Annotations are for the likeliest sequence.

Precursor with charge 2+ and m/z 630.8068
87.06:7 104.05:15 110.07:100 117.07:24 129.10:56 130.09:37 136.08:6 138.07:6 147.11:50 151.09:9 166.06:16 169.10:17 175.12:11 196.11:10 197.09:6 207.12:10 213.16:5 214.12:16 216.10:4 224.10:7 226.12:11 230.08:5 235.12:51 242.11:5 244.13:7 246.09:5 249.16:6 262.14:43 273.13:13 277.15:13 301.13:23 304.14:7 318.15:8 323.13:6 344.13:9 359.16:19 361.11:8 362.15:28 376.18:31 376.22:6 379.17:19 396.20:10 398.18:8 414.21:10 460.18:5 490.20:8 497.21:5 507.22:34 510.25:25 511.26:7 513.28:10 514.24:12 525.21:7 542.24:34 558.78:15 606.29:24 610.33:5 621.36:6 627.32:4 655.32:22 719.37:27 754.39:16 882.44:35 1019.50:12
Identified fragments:
147.11 y1 +K
262.14 y2 +D
376.18 y3 +N
507.22 y4 +M
606.29 y5 +V
719.37 y6 +I
882.44 y7 +Y
1019.50 y8 +H
510.25 y8^2+
558.78 y9^2+ +P
242.11 b2 +[Carbamidomethyl]-SP
379.17 b3 +H
542.24 b4 +Y
655.32 b5 +I
754.39 b6 +V
129.10 y1-H2O
130.09 y1-NH3
244.13 y2-H2O
359.16 y3-NH3
490.20 y4-NH3
224.10 b2-H2O
117.07 a1
214.12 a2
514.24 a4
627.32 a5
207.12 internal PH-CO
213.16 internal IV
230.08 internal ND
235.12 internal PH
246.09 internal MN
249.16 internal YI-CO
273.13 internal HY-CO
277.15 internal YI
301.13 internal HY
361.11 internal MND
376.22 internal YIV
398.18 internal PHY
414.21 internal HYI
460.18 internal VMND
511.26 internal PHYI
513.28 internal HYIV
87.06 imm(N)
104.05 imm(M)
110.07 imm(H)
136.08 imm(Y)
Match: [Carbamidomethyl]-SPHYIVMNDK - 0.90
Monoisotopic mass: 1259.5969 Da
Precursor mass error: +1.7 ppm
Bonds covered: 9 of 9
Protein: Glutamate/gamma-aminobutyrate antiporter (gadC, P58229)
Residues: 500-509
Protein's organism: Escherichia coli
Order taken from the database: none

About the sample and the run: The sample analysed here came from Escherichia coli. Proteolysis was carried out with trypsin. The spectra come from Q Exactive, and fragmentation was by HCD.